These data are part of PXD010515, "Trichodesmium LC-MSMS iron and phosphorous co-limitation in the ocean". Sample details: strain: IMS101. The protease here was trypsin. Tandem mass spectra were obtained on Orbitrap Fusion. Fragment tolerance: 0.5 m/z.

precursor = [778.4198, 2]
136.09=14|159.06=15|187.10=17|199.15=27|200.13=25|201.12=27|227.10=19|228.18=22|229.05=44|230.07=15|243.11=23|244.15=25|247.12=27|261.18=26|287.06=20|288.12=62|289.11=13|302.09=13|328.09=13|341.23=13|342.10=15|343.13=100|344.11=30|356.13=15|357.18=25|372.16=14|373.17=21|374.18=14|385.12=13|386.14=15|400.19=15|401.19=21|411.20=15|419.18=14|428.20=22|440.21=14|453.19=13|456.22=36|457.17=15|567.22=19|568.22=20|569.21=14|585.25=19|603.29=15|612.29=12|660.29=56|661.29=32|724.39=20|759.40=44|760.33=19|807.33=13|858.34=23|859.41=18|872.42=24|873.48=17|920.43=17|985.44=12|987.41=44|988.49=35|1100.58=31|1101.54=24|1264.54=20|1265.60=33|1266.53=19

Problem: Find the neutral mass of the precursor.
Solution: By the relation M = (m/z − 1.00728) × 2, M is 1554.825 Da.

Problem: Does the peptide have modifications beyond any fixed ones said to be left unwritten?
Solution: The answer is no.

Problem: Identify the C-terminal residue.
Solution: K, that is, lysine.

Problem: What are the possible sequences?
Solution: VENLIDLVGGGDINK (confident)

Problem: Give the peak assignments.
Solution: {"b3": 343.13, "y7": 660.29, "y10": 987.41, "b2": 229.05, "y8": 759.40, "b4": 456.22, "y10 M+1": 988.49, "y11": 1100.58, "a2": 201.12, "y2": 261.18, "y3-NH3": 357.18, "y9": 872.42, "y11 M+1": 1101.54, "y2-H2O": 243.11, "a4": 428.20, "y8 M+1": 760.33, "y6-H2O": 585.25, "b4 M+1": 457.17, "y6": 603.29, "y3-H2O": 356.13, "y3": 374.18}